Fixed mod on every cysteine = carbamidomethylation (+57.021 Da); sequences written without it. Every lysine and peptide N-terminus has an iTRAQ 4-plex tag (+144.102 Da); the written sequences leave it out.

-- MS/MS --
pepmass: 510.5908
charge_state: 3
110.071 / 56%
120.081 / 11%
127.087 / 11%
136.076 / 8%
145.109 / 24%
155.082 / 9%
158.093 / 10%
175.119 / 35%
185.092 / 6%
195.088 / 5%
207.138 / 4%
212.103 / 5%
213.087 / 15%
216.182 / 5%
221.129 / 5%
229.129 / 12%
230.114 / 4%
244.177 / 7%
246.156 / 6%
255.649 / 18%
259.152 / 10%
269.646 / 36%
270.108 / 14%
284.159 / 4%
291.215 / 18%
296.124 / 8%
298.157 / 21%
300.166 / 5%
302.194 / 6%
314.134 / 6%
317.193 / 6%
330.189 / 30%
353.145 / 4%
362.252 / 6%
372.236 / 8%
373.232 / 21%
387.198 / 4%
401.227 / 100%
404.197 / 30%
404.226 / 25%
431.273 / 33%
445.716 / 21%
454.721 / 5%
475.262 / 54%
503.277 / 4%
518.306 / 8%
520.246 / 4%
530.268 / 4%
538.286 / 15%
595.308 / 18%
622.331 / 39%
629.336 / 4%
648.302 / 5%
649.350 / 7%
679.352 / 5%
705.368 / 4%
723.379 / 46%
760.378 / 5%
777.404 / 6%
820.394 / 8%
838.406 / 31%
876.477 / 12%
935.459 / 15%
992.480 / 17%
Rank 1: NAAHGPDTFASAAR (99%)
Theoretical neutral mass: 1528.7504 Da; Explained intensity: 81%; Bond coverage: 13 of 13; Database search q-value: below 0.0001; Taxon: Mus musculus
Fragment annotation: Imm-H at 110.071 | Imm-F at 120.081 | internal-GP-CO at 127.087 | whole tag at 145.109 | internal-GP at 155.082 | y1-NH3 at 158.093 | y1 at 175.119 | internal-PD-CO at 185.092 | internal-HG at 195.088 | internal-ASA-H2O at 212.103 | internal-PD at 213.087 | y2-NH3 at 229.129 | internal-ASA at 230.114 | y2 at 246.156 | b1 at 259.152 | b4^2 at 269.646 | internal-GPD at 270.108 | internal-PDT-H2O at 296.124 | b5^2 at 298.157 | y3-NH3 at 300.166 | a2 at 302.194 | internal-PDT at 314.134 | y3 at 317.193 | b2 at 330.189 | a3 at 373.232 | y4-NH3 at 387.198 | b3 at 401.227 | b7^2 at 404.197 | y4 at 404.226 | b8-H2O^2 at 445.716 | b8^2 at 454.721 | y5 at 475.262 | b4 at 538.286 | b5 at 595.308 | y6 at 622.331 | y7-H2O at 705.368 | y7 at 723.379 | y8-H2O at 820.394 | y8 at 838.406 | y9 at 935.459 | y10 at 992.480

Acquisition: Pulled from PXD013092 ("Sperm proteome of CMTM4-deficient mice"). The sample is from Mus musculus. Recorded for this sample: material: sperm; itraq mix: Cmtm4 knockout and wild type. The digest was prepared with trypsin. The mass spectrometer was Q Exactive.